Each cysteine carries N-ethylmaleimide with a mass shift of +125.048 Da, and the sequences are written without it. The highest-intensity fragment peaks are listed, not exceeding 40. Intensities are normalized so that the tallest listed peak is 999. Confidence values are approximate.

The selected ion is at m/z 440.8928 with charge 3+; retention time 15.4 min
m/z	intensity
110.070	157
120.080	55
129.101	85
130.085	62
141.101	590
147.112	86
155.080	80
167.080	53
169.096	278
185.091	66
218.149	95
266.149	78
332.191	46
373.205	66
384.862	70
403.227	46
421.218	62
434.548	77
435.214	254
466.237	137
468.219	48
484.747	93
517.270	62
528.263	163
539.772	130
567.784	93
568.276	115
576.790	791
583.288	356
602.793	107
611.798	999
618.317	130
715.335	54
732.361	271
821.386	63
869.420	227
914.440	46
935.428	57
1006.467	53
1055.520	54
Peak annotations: immonium H at 110.070; y1-H2O at 129.101; y1-NH3 at 130.085; a2 at 141.101; y1 at 147.112; int PS-H2O at 167.080; b2 at 169.096; int PS at 185.091; y2 at 218.149; b3 at 266.149; y3 at 332.191; y11^3 at 384.862; y4 at 403.227; int PSVH at 421.218; y8^2 at 435.214; y9^2 at 484.747; y5 at 517.270; y10^2 at 528.263; y11-H2O^2 at 567.784; y11-NH3^2 at 568.276; y11^2 at 576.790; y6 at 618.317; y7-NH3 at 715.335; y7 at 732.361; y8 at 869.420; y10 at 1055.520
Possible sequences:
1) PAPSVHNTNANAK - 99%
Monoisotopic mass: 1319.6582 Da
Cleavages seen: 11 of 12
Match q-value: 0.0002
Measured neutral mass: 1319.657 Da
Cleavage: one end was not made by the enzyme

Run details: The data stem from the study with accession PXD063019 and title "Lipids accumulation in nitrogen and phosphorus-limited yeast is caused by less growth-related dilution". The study's record names Yarrowia lipolytica and Rhodotorula toruloides. Sample conditions: strain: IFO0880; material: cells; method: label-free data-dependent acquisition, Orbitrap Fusion Lumos. Proteins were proteolysed with trypsin. Note that fragmentation was by HCD.